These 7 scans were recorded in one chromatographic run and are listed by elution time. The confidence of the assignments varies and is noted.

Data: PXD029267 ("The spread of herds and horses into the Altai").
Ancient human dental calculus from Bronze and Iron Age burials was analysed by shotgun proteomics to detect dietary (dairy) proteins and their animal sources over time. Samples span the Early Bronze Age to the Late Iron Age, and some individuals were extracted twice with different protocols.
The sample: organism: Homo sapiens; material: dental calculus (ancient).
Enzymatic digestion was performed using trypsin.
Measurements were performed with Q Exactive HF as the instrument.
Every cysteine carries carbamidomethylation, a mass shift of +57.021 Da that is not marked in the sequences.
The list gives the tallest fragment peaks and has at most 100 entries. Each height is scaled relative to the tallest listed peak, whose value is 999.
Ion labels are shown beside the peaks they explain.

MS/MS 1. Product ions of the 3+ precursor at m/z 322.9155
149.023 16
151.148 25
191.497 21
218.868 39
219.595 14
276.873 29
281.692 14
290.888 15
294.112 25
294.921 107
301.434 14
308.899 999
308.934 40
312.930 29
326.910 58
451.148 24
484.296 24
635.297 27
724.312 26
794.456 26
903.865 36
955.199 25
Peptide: not identified

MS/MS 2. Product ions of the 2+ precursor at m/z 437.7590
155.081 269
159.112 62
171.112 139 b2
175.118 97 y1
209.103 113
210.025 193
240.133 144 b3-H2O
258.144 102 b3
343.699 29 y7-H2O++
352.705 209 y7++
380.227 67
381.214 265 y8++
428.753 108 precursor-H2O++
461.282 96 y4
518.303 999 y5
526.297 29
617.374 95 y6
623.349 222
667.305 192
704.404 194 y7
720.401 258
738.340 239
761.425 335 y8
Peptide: LGSVGSAKR
P(correct): 95%
Modifications: none; Bonds covered: 6 of 8

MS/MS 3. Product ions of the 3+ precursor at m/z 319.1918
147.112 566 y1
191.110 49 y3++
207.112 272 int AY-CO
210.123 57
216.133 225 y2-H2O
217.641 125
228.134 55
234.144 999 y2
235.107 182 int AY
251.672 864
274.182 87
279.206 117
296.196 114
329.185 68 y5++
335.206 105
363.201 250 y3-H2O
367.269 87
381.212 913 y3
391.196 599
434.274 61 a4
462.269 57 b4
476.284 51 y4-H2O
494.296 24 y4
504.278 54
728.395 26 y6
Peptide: VKAYLFSK
P(correct): 98%
Modifications: none; Bonds covered: 6 of 7

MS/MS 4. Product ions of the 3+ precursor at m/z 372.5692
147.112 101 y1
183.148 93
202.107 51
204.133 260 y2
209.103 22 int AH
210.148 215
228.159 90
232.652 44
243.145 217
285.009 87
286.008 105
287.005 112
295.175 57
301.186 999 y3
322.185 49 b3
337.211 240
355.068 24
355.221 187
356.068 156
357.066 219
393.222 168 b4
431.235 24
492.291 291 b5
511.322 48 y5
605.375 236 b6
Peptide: IAHAVLPIPGK
P(correct): 98%
Modifications: none; Bonds covered: 7 of 10

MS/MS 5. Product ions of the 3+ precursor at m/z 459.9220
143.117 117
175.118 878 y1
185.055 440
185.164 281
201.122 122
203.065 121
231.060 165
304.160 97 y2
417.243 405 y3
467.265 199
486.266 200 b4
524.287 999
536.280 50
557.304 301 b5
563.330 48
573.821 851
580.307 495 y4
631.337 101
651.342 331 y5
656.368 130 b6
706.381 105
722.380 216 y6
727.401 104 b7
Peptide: TIRDAVAAYLER
P(correct): 99%
Modifications: none; Bonds covered: 8 of 11

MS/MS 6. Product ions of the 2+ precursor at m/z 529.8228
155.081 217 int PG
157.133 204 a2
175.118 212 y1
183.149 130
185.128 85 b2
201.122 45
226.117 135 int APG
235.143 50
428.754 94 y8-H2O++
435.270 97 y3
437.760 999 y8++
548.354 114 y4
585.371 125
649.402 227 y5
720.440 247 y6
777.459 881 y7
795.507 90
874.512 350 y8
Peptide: LAPGATLFIR
P(correct): 99%
Modifications: none; Bonds covered: 7 of 9

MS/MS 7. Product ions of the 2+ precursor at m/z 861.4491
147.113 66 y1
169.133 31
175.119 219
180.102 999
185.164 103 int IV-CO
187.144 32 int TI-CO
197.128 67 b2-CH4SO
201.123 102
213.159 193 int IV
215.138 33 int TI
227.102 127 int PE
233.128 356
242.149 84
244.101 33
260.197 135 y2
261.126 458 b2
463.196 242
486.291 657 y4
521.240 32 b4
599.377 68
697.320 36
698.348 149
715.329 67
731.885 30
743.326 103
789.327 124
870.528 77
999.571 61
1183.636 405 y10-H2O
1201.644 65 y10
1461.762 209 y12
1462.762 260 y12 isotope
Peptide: M[Oxidation]LPYWESTIVPEIK
P(correct): 55%
Could also be: something unlisted [45%]